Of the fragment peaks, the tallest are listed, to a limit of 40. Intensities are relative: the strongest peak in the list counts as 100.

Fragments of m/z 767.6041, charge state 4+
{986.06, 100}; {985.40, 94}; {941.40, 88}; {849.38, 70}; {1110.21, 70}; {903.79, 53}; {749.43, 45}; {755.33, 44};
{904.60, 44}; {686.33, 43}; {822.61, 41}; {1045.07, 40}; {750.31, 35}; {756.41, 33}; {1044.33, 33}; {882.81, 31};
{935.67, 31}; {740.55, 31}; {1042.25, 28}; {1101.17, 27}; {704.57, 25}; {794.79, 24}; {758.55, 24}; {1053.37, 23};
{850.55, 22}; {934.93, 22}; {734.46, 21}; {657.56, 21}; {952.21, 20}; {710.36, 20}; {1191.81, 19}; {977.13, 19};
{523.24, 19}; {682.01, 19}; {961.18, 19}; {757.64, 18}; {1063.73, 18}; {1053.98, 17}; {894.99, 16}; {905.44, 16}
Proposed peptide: FVYSSSENAIYYLN(+0.98)GHDGSLYYTGFAK [0.75]
Measured neutral mass: 3066.387 Da
Annotated peaks: 523.24 = y5; 657.56 = y17+++; 686.33 = y6; 822.61 = y15++; 849.38 = y7; 850.55 = y7 isotope; 894.99 = y16-H2O++; 903.79 = y16++; 941.40 = y25+++; 985.40 = b9 or y17++; 1042.25 = y18++; 1053.37 = b19++; 1101.17 = b20-H2O++; 1110.21 = b20++; 1191.81 = b21++

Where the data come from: Conditions of this sample: run type: fraction series; organism: Methanosaeta and Candidatus Velamenicoccus archaeovorus (enrichment culture); material: cells; medium: methanogenic medium with limonene as carbon source; extract: 10 000 S pellet (10kS cells); fraction: gel slice 02. The digest was prepared with trypsin. Fragmentation by CID; spectra measured on LTQ Orbitrap Velos. Fragments were measured at unit resolution, so match them within 0.5 m/z.